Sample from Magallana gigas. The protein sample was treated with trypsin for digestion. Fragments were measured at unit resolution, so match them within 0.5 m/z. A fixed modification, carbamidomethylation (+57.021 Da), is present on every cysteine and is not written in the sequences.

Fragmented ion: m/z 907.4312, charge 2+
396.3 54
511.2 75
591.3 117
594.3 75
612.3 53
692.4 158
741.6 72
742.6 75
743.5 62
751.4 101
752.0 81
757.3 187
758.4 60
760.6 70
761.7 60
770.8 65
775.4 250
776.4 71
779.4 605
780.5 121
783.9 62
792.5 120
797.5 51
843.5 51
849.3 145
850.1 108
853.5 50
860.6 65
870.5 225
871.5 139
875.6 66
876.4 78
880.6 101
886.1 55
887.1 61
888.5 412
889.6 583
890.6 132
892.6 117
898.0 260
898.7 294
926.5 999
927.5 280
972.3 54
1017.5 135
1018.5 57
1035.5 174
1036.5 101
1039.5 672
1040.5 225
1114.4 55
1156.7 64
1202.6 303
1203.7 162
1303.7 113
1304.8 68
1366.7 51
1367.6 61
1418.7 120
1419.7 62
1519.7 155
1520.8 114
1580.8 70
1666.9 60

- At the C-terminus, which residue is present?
  The residue is lysine (K).

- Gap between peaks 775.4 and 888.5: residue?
  The spacing comes out at 113.1. That corresponds to leucine or isoleucine (L/I), residue mass 113.1.

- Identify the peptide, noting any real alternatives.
  FFTDTYIFSTDEISK
Conf.: near certain

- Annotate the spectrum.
  b3 396.3
b4 511.2
y5 591.3
b5-H2O 594.3
b5 612.3
y6 692.4
y13-H2O++ 751.4
b6-H2O 757.3
b6-H2O M+1 758.4
y13++ 760.6
b6 775.4
b6 M+1 776.4
y7 779.4
y7 M+1 780.5
b7-H2O 870.5
b7-H2O M+1 871.5
b7 888.5
p-H2O++ 898.7
y8 926.5
y8 M+1 927.5
b8-H2O 1017.5
b8-H2O M+1 1018.5
b8 1035.5
b8 M+1 1036.5
y9 1039.5
y9 M+1 1040.5
y10 1202.6
y10 M+1 1203.7
y11 1303.7
y11 M+1 1304.8
y12 1418.7
y12 M+1 1419.7
y13 1519.7
y13 M+1 1520.8
b13 1580.8
y14 1666.9

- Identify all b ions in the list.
  b3, b4, b5, b6, b7, b8 and b13.

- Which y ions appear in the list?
  y5, y6, y7, y8, y9, y10, y11, y12, y13 and y14.

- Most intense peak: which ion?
  Identity of m/z 926.5: y8 - the last 8 residues (FSTDEISK), charge 1+.